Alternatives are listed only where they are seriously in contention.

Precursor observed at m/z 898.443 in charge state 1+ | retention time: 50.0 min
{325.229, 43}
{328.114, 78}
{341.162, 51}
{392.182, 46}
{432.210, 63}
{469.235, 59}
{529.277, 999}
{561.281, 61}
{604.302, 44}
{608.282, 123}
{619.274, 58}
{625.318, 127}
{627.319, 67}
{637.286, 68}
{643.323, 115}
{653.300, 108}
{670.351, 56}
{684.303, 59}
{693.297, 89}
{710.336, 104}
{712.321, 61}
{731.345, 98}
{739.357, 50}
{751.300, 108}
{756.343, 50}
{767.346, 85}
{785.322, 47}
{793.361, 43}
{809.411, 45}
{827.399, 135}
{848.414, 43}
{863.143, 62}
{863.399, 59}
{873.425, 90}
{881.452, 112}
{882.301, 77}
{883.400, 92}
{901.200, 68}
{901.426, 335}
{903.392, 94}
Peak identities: 341.162 (PWG internal); 432.210 (y_4+); 529.277 (y_5+); 643.323 (y_6+); 653.300 (b_6+); 693.297 (b_7-NH3+); 710.336 (b_7+); 712.321 (y_7-H2O+); 739.357 (a_8+); 767.346 (b_8+); 809.411 (y_8-H2O+); 827.399 (y_8+)
Plausible peptides:
- APSNPWGGL [firm]
Modified residues: none
Molecular formula: C41H59N11O12
Explained intensity: 46%
Bond coverage: 7 of 8
Protein: Cytoplasmic polyadenylation element-binding protein 3 (CPEB3, Q8NE35)
Location: 254-262
Species: Homo sapiens
Observed mass: 897.436 Da
Stretches of unproven order: P2-S3

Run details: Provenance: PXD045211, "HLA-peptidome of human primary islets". The sample material stems from Homo sapiens. No enzymatic digestion preceded the measurement of these peptides. Instrument = timsTOF SCP.